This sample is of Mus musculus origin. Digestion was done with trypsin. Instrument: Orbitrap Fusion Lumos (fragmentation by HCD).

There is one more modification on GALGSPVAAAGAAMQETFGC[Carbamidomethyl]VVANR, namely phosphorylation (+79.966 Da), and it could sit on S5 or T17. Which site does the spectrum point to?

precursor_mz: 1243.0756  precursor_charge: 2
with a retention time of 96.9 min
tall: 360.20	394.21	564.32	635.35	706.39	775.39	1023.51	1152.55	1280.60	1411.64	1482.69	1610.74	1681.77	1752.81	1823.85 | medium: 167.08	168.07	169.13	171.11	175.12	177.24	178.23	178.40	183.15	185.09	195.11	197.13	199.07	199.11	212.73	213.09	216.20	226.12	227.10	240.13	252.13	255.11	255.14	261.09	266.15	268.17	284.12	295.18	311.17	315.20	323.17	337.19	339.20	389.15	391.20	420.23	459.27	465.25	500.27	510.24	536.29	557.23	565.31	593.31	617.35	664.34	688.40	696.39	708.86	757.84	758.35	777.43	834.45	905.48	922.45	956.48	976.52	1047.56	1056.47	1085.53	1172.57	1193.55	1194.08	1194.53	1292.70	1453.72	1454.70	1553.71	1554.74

y_13 at 1482.69, y_15 at 1610.74 and y_16 at 1681.77: consistent with S5, not with T17. GALGS[Phospho]PVAAAGAAMQETFGC[Carbamidomethyl]VVANR, modified at S5.

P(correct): 99%
Peaks accounted for: y_15 (1610.74), y_16 (1681.77), y_13 (1482.69), y_11 (1280.60), y_17 (1752.81), y_18 (1823.85), y_9 (1023.51), y_12 (1411.64), b_7-H3PO4 (564.32), y_7 (775.39), y_10 (1152.55), b_8-H3PO4 (635.35), b_9-H3PO4 (706.39), y_3 (360.20), y_1 (175.12), b_6-H3PO4 (465.25), y_8 (922.45), y_14 (1553.71), y_4 (459.27), b_12-H3PO4 (905.48), b_10-H3PO4 (777.43), b_13-H3PO4 (976.52), internal-PV (197.13), y_7-NH3 (758.35), parent-H3PO4++ (1194.08), internal-PVAA (339.20), internal-PV-CO (169.13), b_11-H3PO4 (834.45), internal-MQE (389.15), internal-PVA (268.17), internal-LG (171.11)